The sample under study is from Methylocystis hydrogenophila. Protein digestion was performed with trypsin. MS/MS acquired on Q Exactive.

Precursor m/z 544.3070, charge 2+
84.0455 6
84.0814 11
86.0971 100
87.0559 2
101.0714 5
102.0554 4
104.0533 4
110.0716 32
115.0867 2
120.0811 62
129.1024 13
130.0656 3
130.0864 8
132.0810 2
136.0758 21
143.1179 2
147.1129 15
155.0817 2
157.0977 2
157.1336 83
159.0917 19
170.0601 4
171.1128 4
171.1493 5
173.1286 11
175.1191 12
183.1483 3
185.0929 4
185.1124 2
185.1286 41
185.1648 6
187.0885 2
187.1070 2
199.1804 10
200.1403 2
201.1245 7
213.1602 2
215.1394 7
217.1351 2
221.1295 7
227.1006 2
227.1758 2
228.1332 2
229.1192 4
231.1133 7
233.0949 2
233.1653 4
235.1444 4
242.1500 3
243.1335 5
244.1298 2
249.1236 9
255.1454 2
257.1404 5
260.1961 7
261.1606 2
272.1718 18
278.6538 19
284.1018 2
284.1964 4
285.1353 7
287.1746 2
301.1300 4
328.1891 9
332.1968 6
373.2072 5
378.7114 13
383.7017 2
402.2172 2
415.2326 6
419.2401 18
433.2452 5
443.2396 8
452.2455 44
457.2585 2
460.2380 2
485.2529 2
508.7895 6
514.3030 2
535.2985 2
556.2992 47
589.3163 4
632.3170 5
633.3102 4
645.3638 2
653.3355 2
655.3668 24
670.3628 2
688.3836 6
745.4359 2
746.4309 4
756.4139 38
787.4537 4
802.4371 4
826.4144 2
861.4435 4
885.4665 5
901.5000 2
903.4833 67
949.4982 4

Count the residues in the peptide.
It contains 9 residues.

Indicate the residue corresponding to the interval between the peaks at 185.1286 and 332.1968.
A gap of 147.0682 fits phenylalanine (F), residue mass 147.0684.

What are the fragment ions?
ion	m/z
Imm-L/I	86.0971
Imm-H	110.0716
Imm-F	120.0811
a2	157.1336
int(TV-CO)	173.1286
y1	175.1191
b2	185.1286
int(TV)	201.1245
int(FT-CO)	221.1295
int(FT-H2O)	231.1133
int(IF-CO)	233.1653
int(FT)	249.1236
y2-NH3	255.1454
int(HF-CO)	257.1404
int(IF)	261.1606
y2	272.1718
y4++	278.6538
int(HF)	285.1353
y5++	328.1891
b3	332.1968
y6++	378.7114
y3-NH3	402.2172
b4-H2O	415.2326
y3	419.2401
b4	433.2452
y7-H2O++	443.2396
y7++	452.2455
int(FTVH)	485.2529
y8++	508.7895
b5-H2O	514.3030
p-H2O++	535.2985
y4	556.2992
y5	655.3668
y6	756.4139
y7-H2O	885.4665
y7	903.4833

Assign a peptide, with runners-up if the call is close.
AIFTVHFPR
Probability: 0.99